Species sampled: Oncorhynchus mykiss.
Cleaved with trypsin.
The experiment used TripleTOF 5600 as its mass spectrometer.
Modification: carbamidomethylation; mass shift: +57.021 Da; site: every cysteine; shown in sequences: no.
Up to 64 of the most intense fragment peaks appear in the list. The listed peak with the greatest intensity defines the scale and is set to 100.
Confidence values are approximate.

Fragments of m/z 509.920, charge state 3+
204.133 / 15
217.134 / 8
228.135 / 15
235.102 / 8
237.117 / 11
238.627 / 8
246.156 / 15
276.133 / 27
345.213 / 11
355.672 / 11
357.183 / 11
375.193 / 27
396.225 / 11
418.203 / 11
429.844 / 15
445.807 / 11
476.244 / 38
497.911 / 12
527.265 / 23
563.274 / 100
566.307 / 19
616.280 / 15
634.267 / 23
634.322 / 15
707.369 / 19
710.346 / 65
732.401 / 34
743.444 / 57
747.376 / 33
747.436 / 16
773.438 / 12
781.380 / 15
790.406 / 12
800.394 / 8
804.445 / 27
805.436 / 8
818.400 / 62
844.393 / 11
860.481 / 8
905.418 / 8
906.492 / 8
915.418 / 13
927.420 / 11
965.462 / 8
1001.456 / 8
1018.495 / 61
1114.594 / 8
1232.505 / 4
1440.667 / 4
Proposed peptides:
  KDNFELAFSTAER - 0.90
Mods: none
Formula: C67H102N18O23
Calculated monoisotopic mass: 1526.7365 Da
Intensity explained: 45%
Bonds covered: 6 of 12
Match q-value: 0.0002
Precursor neutral mass: 1526.738 Da
Order taken from the database: K1-E5, A11-R13
Fragment ions: 563.274 is y5; 710.346 is y6; 818.400 is b7; 476.244 is y4; 747.376 is b6; 375.193 is y3; 634.267 is b5; 616.280 is b5-18; 781.380 is y7; 790.406 is a7; 355.672 is y6(2+); 357.183 is y3-18; 965.462 is b8; 800.394 is b7-18; 238.627 is y4(2+)